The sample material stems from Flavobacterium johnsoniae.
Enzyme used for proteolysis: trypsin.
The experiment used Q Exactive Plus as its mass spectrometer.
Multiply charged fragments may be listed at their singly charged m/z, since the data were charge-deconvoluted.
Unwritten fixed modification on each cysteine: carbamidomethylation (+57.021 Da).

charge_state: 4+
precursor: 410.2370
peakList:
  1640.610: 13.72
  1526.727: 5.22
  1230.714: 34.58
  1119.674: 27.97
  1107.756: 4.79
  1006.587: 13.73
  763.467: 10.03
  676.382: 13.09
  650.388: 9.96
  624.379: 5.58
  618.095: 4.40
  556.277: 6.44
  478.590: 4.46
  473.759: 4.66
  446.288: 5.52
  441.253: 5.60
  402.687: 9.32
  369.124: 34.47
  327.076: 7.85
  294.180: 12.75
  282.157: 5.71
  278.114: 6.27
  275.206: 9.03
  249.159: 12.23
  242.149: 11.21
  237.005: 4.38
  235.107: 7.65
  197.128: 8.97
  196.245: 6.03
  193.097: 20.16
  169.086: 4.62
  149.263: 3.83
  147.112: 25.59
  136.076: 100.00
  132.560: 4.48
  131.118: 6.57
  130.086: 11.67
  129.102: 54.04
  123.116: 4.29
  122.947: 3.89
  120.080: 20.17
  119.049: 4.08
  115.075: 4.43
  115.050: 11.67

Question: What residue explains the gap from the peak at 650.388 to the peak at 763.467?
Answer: Peak-to-peak difference 113.079; matches leucine or isoleucine (L/I), residue mass 113.084.

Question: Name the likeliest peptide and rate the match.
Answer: GGYLQIDKLDFIKK, 0.99

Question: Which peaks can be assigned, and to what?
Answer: immonium Y = 136.076, y1-H2O+ = 129.102, y10-NH3+ = 1230.714, y9+ = 1119.674, y1+ = 147.112, immonium F = 120.080, y8+ = 1006.587, b2+ = 115.050, y1-NH3+ = 130.086, internal-LQ = 242.149, y6+ = 763.467, y5+ = 650.388, y2+ = 275.206, b3+ = 278.114, y10++ = 624.379, y7++ = 446.288

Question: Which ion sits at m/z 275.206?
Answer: The peak at m/z 275.206 belongs to y2+, i.e. the last 2 residues (KK), charge 1+.

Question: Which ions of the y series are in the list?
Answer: y1, y2, y5, y6, y7, y8, y9 and y10.

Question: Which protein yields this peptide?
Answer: Porin (SAMN05444388_101124, A0A1M5FVJ1), residues 141 to 154.